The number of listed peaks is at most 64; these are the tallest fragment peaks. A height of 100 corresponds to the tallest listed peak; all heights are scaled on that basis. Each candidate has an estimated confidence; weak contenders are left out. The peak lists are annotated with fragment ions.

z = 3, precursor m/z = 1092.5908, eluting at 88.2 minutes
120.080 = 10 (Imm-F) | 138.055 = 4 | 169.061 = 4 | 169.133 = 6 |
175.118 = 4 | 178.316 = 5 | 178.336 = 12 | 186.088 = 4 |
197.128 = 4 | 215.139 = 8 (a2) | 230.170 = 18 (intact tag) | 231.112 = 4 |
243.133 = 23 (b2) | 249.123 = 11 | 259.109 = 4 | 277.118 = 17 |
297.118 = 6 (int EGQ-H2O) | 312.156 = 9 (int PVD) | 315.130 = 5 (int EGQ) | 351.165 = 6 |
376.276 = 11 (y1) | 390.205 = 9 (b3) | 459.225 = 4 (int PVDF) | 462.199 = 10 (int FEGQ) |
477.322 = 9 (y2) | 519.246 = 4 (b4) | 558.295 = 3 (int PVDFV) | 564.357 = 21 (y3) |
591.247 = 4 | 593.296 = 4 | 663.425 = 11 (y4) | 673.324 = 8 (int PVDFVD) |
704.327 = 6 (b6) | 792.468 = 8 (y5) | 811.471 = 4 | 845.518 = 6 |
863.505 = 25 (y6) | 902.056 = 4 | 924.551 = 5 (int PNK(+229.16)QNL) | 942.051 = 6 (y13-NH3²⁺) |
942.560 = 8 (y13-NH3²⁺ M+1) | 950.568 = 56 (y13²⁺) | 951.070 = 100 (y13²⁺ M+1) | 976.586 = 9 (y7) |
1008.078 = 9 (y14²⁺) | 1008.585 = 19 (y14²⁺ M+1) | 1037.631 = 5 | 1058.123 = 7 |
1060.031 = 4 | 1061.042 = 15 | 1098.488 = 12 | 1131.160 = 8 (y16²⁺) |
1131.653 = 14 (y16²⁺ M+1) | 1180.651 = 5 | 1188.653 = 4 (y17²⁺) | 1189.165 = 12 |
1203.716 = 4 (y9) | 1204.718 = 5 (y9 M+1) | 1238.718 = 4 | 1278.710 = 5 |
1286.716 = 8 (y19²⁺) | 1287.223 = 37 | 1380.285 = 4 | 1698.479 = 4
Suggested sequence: IEFEGQPVDFVDPNK(+229.16)QNLIAEVSTK(+229.16) - 99%
Elemental formula: C142[13C]8H237N33[15N]2O46
Intensity explained: 68%
Backbone bonds with an ion: 16 of 24
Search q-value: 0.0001
From protein: Carbamoyl-phosphate synthase [ammonia], mitochondrial (CPS1, P31327)
Precursor neutral mass: 3274.751 Da
Order not shown by the fragments: I1-E2, G5-Q6, P7-V8, F10-V11, P13-Q16, N17-L18

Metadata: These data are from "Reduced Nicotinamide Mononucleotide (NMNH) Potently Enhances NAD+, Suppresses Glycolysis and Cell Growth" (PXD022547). organism=Homo sapiens. Experimental condition: material: cultured cells. Digest: trypsin. Setup: Orbitrap Fusion Lumos, HCD.